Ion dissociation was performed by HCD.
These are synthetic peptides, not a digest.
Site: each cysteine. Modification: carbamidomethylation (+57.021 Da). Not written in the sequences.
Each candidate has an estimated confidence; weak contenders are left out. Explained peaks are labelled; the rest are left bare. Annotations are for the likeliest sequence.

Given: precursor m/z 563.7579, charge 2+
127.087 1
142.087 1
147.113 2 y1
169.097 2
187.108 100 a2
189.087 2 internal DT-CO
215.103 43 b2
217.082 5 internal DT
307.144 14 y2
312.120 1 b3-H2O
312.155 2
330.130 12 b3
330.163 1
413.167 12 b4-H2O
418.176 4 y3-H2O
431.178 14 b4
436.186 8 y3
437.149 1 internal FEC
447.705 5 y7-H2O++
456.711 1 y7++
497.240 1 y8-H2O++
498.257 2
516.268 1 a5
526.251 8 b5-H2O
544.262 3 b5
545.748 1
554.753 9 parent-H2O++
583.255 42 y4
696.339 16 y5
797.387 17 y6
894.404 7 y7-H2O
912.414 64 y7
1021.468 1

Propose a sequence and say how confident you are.
DVDTIFECK
Estimated probability: 99%
Runners-up: none

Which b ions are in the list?
b2, b3, b4 and b5.

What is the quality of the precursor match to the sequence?
By calculation the m/z is 563.7579, which means an error of 0.0 ppm.

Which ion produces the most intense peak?
m/z 187.108, ion a2, the first 2 residues (DV), charge 1+, minus CO.

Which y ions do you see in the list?
y1, y2, y3, y4, y5, y6 and y7.